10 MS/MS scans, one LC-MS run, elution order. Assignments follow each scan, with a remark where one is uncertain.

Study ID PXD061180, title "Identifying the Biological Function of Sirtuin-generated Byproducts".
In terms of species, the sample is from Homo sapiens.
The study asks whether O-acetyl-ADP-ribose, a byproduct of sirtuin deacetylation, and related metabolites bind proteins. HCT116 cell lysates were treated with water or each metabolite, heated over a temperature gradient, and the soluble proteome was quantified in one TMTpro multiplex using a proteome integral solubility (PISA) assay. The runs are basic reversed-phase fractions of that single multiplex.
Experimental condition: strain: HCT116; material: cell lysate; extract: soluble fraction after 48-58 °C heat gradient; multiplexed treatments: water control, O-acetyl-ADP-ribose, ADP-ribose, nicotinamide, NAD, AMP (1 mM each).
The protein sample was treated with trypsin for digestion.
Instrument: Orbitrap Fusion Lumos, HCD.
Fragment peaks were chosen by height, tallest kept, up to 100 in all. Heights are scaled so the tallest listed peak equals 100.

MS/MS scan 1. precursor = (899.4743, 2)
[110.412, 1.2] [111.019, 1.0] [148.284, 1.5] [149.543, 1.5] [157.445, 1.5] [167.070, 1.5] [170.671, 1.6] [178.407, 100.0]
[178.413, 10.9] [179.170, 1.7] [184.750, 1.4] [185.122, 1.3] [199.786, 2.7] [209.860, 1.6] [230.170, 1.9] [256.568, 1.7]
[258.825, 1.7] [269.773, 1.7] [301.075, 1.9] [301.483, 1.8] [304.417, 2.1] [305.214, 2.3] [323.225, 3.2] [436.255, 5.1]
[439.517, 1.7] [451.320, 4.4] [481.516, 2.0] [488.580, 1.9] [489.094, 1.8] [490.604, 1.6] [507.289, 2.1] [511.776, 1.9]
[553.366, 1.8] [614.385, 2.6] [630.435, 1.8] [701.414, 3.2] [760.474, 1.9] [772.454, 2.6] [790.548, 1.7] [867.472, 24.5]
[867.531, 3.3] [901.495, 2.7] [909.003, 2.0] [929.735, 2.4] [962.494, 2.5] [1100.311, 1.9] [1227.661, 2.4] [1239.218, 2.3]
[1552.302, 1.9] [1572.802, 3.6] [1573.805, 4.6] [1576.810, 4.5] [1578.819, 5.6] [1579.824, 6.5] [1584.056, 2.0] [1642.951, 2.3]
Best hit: (tmtpro)-MAM(ox)GSVEASYK(tmtpro) - probable, 90%
Modified residues: a TMTpro tag on the N-terminus, oxidation on M3 and a TMTpro tag on K11
Identified fragments:
mz,ion
867.472,prec-CH4SO^2
436.255,b1
451.320,y1
701.414,y3
901.495,y5
772.454,y4
614.385,y2
962.494,b7-CH4SO
1227.661,y9-CH4SO
305.214,cleaved tag
507.289,b2

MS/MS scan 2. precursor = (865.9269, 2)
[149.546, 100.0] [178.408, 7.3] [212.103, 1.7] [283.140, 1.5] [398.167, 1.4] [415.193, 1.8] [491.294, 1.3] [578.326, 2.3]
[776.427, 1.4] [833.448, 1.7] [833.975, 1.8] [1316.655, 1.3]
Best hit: (tmtpro)-WSPTGPGTNNPNAN - probable, 90%
Modified residues: a TMTpro tag on the N-terminus
Identified fragments:
mz,ion
578.326,b2
415.193,y4
833.448,b5
776.427,b4
398.167,y4-NH3
1316.655,b10
491.294,b1

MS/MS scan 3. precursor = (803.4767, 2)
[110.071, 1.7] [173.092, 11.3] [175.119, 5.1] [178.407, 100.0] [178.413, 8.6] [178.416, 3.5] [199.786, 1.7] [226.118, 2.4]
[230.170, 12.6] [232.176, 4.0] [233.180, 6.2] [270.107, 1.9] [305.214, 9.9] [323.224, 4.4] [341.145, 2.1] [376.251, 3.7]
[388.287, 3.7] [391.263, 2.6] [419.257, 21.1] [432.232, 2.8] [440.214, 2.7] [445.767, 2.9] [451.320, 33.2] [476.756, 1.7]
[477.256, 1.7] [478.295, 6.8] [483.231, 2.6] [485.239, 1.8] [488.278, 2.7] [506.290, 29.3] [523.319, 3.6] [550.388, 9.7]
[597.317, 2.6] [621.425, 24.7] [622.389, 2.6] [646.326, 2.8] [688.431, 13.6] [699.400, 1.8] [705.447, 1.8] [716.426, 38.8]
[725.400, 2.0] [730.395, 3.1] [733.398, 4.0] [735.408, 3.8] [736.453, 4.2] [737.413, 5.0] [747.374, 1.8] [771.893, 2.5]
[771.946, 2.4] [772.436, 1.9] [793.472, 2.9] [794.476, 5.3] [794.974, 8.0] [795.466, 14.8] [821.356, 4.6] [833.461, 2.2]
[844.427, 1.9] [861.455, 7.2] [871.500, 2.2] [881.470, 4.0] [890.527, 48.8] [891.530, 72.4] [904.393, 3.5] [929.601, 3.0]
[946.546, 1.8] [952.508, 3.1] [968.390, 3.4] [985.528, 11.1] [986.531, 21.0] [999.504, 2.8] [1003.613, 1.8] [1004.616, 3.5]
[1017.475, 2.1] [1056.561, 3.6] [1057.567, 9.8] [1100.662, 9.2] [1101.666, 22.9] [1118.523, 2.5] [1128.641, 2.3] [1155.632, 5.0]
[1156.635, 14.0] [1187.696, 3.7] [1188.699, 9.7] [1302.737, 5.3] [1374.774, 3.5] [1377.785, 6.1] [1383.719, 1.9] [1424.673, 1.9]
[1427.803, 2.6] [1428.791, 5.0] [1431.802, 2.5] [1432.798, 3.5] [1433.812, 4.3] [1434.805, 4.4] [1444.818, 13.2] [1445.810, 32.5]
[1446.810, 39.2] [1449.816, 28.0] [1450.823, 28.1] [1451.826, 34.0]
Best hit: (tmtpro)-NSPLPGDAVK(tmtpro) - confident, 99%
Modified residues: a TMTpro tag on the N-terminus and a TMTpro tag on K10
Identified fragments:
mz,ion
890.527,y6
716.426,b4
451.320,y1
506.290,b2
621.425,y3
419.257,b1
795.466,b5-H2O
688.431,a4
985.528,b7
305.214,cleaved tag
550.388,y2
1100.662,y8
794.974,prec-H2O^2+i
478.295,a2
794.476,prec-H2O^2
1155.632,b9
736.453,y4
1187.696,y9
1056.561,b8
793.472,y5
445.767,y6^2
488.278,b2-H2O
440.214,internal-PGDAV
391.263,a1
341.145,internal-PGDA
270.107,internal-PGD
1003.613,y7
699.400,b4-NH3

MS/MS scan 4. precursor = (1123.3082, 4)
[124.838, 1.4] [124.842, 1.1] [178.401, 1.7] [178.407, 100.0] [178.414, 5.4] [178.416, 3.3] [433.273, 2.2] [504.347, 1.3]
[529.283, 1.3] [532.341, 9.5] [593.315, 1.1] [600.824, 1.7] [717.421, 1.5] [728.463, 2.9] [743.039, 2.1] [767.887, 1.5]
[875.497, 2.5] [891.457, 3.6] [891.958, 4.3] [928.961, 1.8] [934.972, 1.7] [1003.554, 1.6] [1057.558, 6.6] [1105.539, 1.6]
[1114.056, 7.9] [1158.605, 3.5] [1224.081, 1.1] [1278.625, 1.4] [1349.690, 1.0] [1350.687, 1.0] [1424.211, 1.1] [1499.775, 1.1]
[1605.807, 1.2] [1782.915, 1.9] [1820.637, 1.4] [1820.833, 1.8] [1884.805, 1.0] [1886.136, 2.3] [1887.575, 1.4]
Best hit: (tmtpro)-QVPVM(ox)QGTGMQGASIQGGSQPGGFSPGQNQVTPQDHEK(tmtpro) picked at isotope +1 - probable, 85%
Modified residues: a TMTpro tag on the N-terminus, oxidation on M5 and a TMTpro tag on K38
Identified fragments:
mz,ion
532.341,b2
1114.056,y18^2
1057.558,y6
891.958,y13^2+i
891.457,y13^2
1158.605,y7
728.463,b4
875.497,b5
433.273,b1
743.039,y18^3
934.972,y14^2
1003.554,b6
1105.539,y18-NH3^2
717.421,y3
1278.625,y22^2
504.347,a2
529.283,y6^2
1605.807,b13
1499.775,y10
1350.687,b10+i
1349.690,b10

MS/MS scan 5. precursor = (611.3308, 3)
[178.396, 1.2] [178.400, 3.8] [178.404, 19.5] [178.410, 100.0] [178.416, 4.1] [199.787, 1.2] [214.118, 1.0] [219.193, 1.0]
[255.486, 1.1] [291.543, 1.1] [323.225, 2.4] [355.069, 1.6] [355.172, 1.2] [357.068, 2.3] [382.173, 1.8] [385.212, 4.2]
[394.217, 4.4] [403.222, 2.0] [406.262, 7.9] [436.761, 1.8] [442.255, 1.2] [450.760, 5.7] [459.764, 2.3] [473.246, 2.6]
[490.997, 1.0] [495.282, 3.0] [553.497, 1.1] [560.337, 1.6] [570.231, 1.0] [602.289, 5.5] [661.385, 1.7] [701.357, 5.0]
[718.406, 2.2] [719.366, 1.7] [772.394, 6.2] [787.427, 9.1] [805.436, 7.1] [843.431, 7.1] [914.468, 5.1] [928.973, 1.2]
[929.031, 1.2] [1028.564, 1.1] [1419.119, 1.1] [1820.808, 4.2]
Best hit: (tmtpro)-TPGTGSLAAAVETAS(-h2o)GR - likely, 65%; else (tmtpro)-TPGTGSLAAAVET(-h2o)ASGR - unlikely, 15%
Identified fragments for the leading candidate:
mz,ion
787.427,b6-H2O
406.262,b1
805.436,b6
843.431,y9
772.394,y8
602.289,y6
914.468,y10
701.357,y7
473.246,y5
718.406,b5
661.385,b4
560.337,b3
355.172,y4-NH3
214.118,internal-AAA

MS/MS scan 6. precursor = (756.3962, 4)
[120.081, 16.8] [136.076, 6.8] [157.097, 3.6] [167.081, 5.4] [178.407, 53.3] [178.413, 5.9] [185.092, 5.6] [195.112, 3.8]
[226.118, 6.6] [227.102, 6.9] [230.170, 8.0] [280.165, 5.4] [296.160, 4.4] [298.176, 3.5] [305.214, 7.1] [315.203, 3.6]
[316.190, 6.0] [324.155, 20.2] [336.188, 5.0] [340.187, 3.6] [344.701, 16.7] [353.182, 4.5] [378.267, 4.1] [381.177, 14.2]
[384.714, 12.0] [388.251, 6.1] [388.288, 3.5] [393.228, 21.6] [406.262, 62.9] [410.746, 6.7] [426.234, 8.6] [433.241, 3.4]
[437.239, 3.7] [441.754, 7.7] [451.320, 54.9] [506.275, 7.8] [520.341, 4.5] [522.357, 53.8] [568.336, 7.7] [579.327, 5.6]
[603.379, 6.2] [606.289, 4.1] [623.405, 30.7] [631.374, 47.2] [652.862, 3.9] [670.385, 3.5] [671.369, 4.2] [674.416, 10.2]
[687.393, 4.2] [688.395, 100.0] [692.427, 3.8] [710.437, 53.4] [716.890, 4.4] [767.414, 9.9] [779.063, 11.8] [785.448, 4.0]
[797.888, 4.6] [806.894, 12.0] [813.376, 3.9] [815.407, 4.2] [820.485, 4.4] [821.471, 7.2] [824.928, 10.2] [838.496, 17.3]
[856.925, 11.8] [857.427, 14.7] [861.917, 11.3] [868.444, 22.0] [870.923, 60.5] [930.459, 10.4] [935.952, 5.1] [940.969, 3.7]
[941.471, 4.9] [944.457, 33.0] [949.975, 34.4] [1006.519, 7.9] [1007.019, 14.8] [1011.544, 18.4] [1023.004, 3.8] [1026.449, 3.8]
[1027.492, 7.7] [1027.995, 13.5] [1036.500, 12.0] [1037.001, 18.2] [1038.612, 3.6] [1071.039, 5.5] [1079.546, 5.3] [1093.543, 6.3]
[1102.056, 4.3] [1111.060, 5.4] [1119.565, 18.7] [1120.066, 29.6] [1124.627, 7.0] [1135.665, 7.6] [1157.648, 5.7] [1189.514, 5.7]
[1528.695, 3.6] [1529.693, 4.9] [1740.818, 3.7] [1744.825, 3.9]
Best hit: no confident match

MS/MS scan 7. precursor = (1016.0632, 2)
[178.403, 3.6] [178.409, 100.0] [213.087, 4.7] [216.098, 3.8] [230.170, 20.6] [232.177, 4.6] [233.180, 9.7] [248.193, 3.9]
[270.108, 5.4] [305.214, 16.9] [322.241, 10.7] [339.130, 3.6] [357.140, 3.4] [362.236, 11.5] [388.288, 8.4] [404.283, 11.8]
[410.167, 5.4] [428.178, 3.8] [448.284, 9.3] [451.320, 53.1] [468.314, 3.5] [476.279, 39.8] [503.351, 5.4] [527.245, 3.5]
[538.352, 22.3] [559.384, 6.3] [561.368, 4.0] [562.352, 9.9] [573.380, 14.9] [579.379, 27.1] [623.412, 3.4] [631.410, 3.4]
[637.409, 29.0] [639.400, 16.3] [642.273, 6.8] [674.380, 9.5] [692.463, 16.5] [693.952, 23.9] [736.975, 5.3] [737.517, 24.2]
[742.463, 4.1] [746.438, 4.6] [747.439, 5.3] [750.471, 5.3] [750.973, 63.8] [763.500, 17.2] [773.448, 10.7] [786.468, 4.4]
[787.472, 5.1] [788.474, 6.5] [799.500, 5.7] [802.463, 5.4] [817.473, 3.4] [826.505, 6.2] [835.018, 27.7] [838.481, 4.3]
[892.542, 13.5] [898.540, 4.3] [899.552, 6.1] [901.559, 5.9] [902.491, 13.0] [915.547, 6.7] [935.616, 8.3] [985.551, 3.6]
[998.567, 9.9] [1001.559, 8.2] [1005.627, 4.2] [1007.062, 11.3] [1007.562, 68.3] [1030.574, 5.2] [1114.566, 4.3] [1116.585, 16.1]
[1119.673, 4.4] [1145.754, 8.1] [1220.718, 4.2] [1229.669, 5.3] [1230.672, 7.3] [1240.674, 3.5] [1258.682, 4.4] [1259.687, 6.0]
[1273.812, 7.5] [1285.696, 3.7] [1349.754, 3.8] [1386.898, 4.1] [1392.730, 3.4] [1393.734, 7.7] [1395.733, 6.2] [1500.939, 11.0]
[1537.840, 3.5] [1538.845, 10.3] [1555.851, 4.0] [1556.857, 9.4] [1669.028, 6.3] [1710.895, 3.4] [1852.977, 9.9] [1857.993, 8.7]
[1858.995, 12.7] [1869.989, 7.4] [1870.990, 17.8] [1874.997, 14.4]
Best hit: (tmtpro)-VVQDAQTFAEWK(tmtpro) picked at isotope +1 - likely, 65%
Identified fragments:
mz,ion
451.320,y1
305.214,cleaved tag
404.283,b1
1393.734,b10
503.351,b2
747.439,b4+i
746.438,b4
631.410,b3
817.473,b5

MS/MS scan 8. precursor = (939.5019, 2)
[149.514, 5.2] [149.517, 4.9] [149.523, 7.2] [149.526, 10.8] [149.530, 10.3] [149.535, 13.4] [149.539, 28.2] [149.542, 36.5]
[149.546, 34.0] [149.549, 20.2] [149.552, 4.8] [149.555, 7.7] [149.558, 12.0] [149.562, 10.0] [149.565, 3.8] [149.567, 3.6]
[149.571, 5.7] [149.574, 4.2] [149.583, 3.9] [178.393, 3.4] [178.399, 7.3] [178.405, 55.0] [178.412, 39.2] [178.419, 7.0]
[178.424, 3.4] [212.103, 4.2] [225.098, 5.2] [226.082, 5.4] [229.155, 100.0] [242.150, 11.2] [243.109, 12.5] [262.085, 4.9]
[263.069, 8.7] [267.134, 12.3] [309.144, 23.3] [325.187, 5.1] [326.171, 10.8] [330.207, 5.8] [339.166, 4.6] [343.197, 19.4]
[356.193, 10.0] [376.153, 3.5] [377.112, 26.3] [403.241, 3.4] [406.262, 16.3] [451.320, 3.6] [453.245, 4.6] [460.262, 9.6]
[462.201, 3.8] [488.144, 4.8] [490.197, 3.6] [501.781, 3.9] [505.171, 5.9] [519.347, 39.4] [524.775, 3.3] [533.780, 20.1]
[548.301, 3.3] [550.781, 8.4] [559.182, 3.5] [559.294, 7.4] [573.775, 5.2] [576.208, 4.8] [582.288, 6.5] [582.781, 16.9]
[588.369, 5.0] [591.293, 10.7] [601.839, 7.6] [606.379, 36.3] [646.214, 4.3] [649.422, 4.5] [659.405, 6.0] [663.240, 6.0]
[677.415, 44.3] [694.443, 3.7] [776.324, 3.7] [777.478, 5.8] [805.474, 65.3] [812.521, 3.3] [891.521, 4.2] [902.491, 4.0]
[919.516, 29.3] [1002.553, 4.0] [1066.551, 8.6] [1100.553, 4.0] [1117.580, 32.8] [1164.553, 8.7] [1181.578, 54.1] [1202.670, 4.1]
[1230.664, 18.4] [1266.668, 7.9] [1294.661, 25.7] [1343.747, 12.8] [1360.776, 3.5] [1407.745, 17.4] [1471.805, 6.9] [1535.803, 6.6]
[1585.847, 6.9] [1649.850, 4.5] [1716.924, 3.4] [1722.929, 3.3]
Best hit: (tmtpro)-TISAQNM(ox)DILQNPL - confident, 99%
Modified residues: a TMTpro tag on the N-terminus and oxidation on M7
Identified fragments:
mz,ion
229.155,y2
805.474,b5
1181.578,b8
677.415,b4
519.347,b2
606.379,b3
1117.580,b8-CH4SO
919.516,b6
377.112,internal-NM(ox)D
1294.661,b9
343.197,y3
1230.664,b9-CH4SO
1407.745,b10
406.262,b1
1343.747,b10-CH4SO
326.171,y3-NH3
356.193,internal-LQN
1164.553,b8-NH3
1066.551,b7
1266.668,a9
1585.847,b12-CH4SO
1471.805,b11-CH4SO
1535.803,b11
659.405,b4-H2O
505.171,internal-QNM(ox)D
777.478,a5
325.187,y3-H2O
588.369,b3-H2O
453.245,y4-H2O
1649.850,b12
649.422,a4
891.521,a6
1002.553,b7-CH4SO
902.491,b6-NH3
490.197,internal-NM(ox)DI
376.153,internal-M(ox)DI

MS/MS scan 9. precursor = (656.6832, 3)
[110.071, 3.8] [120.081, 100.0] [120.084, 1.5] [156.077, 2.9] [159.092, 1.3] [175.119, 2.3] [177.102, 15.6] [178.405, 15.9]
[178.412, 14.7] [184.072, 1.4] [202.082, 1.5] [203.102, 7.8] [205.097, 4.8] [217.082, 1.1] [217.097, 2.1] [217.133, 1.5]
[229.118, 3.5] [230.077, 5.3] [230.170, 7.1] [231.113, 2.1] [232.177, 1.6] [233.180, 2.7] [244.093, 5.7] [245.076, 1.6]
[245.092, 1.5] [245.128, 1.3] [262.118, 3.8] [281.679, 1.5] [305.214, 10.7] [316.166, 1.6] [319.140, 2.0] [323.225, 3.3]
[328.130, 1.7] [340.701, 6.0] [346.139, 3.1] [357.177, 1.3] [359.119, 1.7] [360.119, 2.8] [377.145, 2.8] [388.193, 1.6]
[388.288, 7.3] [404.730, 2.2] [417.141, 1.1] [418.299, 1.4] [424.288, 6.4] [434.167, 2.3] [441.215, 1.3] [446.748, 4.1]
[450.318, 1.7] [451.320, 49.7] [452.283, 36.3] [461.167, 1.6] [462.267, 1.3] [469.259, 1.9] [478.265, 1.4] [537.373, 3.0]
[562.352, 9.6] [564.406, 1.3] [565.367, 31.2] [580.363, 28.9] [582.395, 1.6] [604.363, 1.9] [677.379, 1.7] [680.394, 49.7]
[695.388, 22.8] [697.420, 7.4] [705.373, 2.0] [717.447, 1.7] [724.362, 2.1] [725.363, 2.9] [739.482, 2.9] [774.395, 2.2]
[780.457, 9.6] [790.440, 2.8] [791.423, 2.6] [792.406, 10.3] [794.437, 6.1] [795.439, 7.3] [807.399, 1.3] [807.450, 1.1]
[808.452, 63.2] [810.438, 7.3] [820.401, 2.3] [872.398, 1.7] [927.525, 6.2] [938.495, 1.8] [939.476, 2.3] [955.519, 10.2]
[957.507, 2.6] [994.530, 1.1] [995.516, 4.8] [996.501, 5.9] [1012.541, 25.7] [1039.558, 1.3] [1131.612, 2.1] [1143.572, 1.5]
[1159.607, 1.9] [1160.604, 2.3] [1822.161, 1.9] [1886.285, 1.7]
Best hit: (tmtpro)-FIDQFGFNDEK(tmtpro) - confident, 99%
Modified residues: a TMTpro tag on the N-terminus and a TMTpro tag on K11
Identified fragments:
mz,ion
120.081,immonium F
808.452,b4
451.320,y1
680.394,b3
452.283,b1
565.367,b2
580.363,y2
1012.541,b6
695.388,y3
177.102,internal-FG-CO
305.214,cleaved tag
792.406,y4-NH3
955.519,b5
562.352,y2-H2O
780.457,a4
424.288,a1
927.525,a5
996.501,y6-NH3
244.093,internal-DQ
230.077,internal-ND
205.097,internal-FG
995.516,b6-NH3
262.118,internal-FN
229.118,internal-ID
537.373,a2
790.440,b4-H2O
377.145,internal-FND
791.423,b4-NH3
1160.604,b7+i
939.476,y5-NH3
434.167,internal-GFND
1131.612,a7
319.140,internal-GFN
1159.607,b7
938.495,b5-NH3
677.379,y3-H2O
359.119,internal-NDE
245.076,internal-DE
1143.572,y7-NH3
281.679,y2-H2O^2
202.082,internal-ND-CO
357.177,internal-IDQ
217.082,internal-DE-CO
994.530,b6-H2O

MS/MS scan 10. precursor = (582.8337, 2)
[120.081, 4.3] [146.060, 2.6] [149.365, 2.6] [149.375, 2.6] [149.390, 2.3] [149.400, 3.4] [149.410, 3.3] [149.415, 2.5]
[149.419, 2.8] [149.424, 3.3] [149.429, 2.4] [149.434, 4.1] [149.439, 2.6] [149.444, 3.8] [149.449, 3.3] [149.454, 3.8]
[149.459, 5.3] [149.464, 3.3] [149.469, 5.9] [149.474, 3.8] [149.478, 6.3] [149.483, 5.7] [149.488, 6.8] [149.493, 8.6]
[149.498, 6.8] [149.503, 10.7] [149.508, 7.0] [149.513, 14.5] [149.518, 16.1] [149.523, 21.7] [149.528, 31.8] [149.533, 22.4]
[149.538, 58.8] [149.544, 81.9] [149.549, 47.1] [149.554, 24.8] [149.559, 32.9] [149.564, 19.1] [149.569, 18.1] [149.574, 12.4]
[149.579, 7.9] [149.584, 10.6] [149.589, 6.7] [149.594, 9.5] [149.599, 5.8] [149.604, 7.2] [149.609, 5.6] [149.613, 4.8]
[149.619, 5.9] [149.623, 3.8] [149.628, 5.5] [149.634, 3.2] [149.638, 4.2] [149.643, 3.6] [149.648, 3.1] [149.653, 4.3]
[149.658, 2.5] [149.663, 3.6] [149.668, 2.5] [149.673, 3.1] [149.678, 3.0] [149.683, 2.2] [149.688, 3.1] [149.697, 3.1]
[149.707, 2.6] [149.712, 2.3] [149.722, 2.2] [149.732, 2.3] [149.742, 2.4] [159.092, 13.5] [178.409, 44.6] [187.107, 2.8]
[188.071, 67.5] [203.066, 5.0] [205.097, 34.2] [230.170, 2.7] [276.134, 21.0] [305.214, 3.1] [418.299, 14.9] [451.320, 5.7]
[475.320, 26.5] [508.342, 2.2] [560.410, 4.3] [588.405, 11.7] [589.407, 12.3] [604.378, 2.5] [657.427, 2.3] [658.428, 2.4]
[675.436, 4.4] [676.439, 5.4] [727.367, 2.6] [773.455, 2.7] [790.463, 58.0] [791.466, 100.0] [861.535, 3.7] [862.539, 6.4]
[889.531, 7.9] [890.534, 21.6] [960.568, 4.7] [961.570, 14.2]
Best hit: (tmtpro)-LGISDVAW - confident, 99%
Modified residues: a TMTpro tag on the N-terminus
Identified fragments:
mz,ion
790.463,b5
205.097,y1
475.320,b2
276.134,y2
418.299,b1
159.092,immonium W
588.405,b3
889.531,b6
960.568,b7
675.436,b4
560.410,a3
861.535,a6
305.214,cleaved tag
657.427,b4-H2O